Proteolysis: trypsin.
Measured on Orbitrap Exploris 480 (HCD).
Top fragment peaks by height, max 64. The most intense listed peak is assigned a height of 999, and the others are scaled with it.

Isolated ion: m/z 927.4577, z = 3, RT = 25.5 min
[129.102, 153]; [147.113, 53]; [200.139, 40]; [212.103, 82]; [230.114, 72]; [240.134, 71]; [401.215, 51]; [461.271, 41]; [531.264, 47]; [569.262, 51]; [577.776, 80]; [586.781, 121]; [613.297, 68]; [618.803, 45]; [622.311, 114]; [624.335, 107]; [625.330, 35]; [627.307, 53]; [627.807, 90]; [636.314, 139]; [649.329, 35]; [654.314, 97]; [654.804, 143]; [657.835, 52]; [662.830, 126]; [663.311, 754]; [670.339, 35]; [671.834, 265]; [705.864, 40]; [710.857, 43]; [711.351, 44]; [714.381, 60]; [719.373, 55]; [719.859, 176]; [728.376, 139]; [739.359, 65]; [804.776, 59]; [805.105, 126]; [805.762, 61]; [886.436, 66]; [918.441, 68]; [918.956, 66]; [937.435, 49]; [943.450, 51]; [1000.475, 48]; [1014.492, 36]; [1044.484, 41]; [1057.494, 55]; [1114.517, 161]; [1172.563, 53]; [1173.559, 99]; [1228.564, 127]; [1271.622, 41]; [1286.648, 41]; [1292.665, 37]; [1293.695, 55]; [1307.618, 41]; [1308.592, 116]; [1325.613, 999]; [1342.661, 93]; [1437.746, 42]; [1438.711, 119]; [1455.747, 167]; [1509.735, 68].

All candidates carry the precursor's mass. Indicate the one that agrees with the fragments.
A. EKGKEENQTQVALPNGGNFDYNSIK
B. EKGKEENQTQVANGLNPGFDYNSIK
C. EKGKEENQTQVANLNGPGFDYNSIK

(A)
How many b and y ions does each candidate match? 23 for A, 18 for B and 17 for C.

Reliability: 99%
What each peak is: y12+ 1325.61; y12++ 663.31; b12++ 671.83; y13++ 719.86; b13+ 1455.75; y10+ 1114.52; y1-H2O+ 129.10; b11++ 636.31; b13++ 728.38; y11+ 1228.56; b12-H2O++ 662.83; b10++ 586.78; y13+ 1438.71; y12-NH3+ 1308.59; y5+ 624.34; b12+ 1342.66; b11-NH3++ 627.81; internal PN 212.10; b10-H2O++ 577.78; internal QT 230.11; b2-H2O+ 240.13; y14+ 1509.74; y7+ 886.44; y6+ 739.36; b13-H2O++ 719.37; y9+ 1057.49; y1+ 147.11; b10+ 1172.56; b11-H2O++ 627.31; b8+ 943.45; y8+ 1000.48; b13-H2O+ 1437.75; y4+ 461.27; b11+ 1271.62